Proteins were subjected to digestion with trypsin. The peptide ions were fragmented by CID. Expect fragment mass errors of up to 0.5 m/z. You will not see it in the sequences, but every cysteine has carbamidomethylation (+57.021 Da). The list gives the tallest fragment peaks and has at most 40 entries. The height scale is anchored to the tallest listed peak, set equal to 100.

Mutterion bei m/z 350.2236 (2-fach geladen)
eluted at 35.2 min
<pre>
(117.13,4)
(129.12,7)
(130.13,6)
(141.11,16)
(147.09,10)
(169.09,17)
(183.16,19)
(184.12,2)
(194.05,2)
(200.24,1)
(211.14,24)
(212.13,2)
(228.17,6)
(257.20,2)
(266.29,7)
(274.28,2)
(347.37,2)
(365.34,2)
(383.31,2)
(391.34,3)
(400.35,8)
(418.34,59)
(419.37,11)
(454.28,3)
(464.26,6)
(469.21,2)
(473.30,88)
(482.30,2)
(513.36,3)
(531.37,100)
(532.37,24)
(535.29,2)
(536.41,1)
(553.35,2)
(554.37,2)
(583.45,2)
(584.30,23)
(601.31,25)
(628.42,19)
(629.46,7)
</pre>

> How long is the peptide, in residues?
7 residues in total.

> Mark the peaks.
147.09 → y1 +K
418.34 → y4 +ATV
531.37 → y5 +L
266.29 → y5++
628.42 → y6 +P
169.09 → b2 +AP
454.28 → b5 +LAT
553.35 → b6 +V
129.12 → y1-H2O
228.17 → y2-H2O
400.35 → y4-H2O
513.36 → y5-H2O
535.29 → b6-H2O
141.11 → a2
419.37 → y4 13C
532.37 → y5 13C
629.46 → y6 13C

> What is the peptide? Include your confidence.
APLATVK
ID confidence: confident, 99%

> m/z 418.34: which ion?
The peak at m/z 418.34 belongs to y4, i.e. the last 4 residues (ATVK), charge 1+.

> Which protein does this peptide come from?
Trigger factor (tig, Q6MH01, Bdellovibrio bacteriovorus), residues 49 to 55.